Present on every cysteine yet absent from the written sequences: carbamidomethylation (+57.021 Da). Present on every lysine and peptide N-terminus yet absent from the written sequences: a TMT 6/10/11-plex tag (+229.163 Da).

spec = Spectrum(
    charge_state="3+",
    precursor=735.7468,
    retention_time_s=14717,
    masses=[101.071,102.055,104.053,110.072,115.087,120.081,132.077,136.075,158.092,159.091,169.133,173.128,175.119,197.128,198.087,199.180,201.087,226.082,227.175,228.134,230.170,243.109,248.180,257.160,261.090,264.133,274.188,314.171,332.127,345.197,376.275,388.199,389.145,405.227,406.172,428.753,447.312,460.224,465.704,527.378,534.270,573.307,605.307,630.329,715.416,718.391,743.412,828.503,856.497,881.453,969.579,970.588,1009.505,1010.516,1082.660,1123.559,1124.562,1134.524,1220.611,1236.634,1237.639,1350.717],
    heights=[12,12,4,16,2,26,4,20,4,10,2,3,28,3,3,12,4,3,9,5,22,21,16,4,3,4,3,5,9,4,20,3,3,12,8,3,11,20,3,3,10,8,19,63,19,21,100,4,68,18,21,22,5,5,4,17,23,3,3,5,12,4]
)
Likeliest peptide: DDIGIILINQYIAEMVR
Assignment confidence: almost certain, 99%
Formula: C96[13C]4H166N23[15N]O29S; Monoisotopic mass: 2204.2078 Da; Mass error: +4.9 ppm; Matched intensity: 81%; Bonds covered: 16 of 16; From protein: V-type proton ATPase subunit F (Atp6v1f, Q9D1K2); Species: Mus musculus
Fragment matches: 175.119 -> y1+; 274.188 -> y2+; 405.227 -> y3+; 534.270 -> y4+; 605.307 -> y5+; 718.391 -> y6+; 881.453 -> y7+; 1009.505 -> y8+; 1123.559 -> y9+; 1236.634 -> y10+; 345.197 -> b1+; 460.224 -> b2+; 573.307 -> b3+; 630.329 -> b4+; 743.412 -> b5+; 856.497 -> b6+; 969.579 -> b7+; 1082.660 -> b8+; 158.092 -> y1-NH3+; 257.160 -> y2-NH3+; 388.199 -> y3-NH3+; 715.416 -> a5+; 828.503 -> a6+; 199.180 -> int(II-CO); 201.087 -> int(AE); 227.175 -> int(II); 228.134 -> int(IN); 243.109 -> int(NQ); 261.090 -> int(EM); 314.171 -> int(IAE); 332.127 -> int(AEM); 406.172 -> int(NQY); 101.071 -> imm. Q; 102.055 -> imm. E; 104.053 -> imm. M; 136.075 -> imm. Y; 230.170 -> tag ion; 970.588 -> b7+ M+1; 1010.516 -> y8+ M+1; 1124.562 -> y9+ M+1

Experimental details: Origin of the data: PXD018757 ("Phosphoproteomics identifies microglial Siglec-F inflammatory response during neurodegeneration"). Material from Mus musculus was analysed. The sample: method: TMT labelled, phosphopeptide enrichment, LC-MS/MS. The peptides result from digestion with trypsin. The experiment used HCD for fragmentation.